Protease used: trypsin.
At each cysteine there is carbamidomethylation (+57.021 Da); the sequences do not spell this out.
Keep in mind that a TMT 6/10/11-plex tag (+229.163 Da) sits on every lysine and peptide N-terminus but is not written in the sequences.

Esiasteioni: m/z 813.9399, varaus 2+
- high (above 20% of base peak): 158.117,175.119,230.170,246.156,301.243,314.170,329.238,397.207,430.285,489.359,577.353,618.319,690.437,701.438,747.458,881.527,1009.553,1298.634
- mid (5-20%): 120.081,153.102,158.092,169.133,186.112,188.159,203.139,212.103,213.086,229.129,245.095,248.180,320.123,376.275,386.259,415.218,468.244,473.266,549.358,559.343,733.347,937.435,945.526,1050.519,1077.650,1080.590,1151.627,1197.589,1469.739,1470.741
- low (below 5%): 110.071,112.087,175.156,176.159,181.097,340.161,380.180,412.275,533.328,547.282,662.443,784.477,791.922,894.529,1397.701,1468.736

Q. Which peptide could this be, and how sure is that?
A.
1. VTFLGFDAATEAR [0.99]

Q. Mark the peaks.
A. immonium R-17 = 112.087 | immonium F = 120.081 | y(1)-17 = 158.092 | y(1) = 175.119 | y(2)-17 = 229.129 | whole tag = 230.170 | y(2) = 246.156 | a(1) = 301.243 | internal-GFD = 320.123 | b(1) = 329.238 | b(2)-18 = 412.275 | b(2) = 430.285 | y(5) = 547.282 | a(3) = 549.358 | b(3)-18 = 559.343 | b(3) = 577.353 | y(6) = 618.319 | a(4) = 662.443 | b(4) = 690.437 | y(7) = 733.347 | b(5) = 747.458 | b(6) = 894.529 | y(9) = 937.435 | b(7) = 1009.553 | y(10) = 1050.519 | b(8) = 1080.590 | b(9) = 1151.627 | y(11) = 1197.589 | y(12) = 1298.634

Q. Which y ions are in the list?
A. y1, y2, y5, y6, y7, y9, y10, y11 and y12.

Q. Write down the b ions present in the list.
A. b1, b2, b3, b4, b5, b6, b7, b8 and b9.

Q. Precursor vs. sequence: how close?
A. The m/z should be 813.9381 in theory, so the error is +2.2 ppm.